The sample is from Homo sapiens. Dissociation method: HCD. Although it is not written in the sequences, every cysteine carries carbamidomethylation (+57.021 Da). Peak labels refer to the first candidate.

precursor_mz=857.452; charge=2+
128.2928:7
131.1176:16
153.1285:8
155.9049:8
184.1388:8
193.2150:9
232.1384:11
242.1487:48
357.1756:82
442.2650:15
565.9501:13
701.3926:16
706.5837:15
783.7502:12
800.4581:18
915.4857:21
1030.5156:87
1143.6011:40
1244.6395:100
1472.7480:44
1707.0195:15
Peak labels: y2 +GR at 232.1384; y6 at 701.3926; y7 +V at 800.4581; y8 +D at 915.4857; y9 +D at 1030.5156; y10 +L at 1143.6011; y11 +T at 1244.6395; y13 +DI at 1472.7480; b2 +LQ at 242.1487; b3 +D at 357.1756
Putative peptide: LQDITLDDVNEIIGR
Reliability: 99%
Other possibilities: none in contention
Modifications: none
Monoisotopic mass: 1712.8945 Da
Bond coverage: 9 of 14
Protein: Nuclear factor of activated T-cells, cytoplasmic 3 (NFATC3, Q12968)
Precursor neutral mass: 1712.889 Da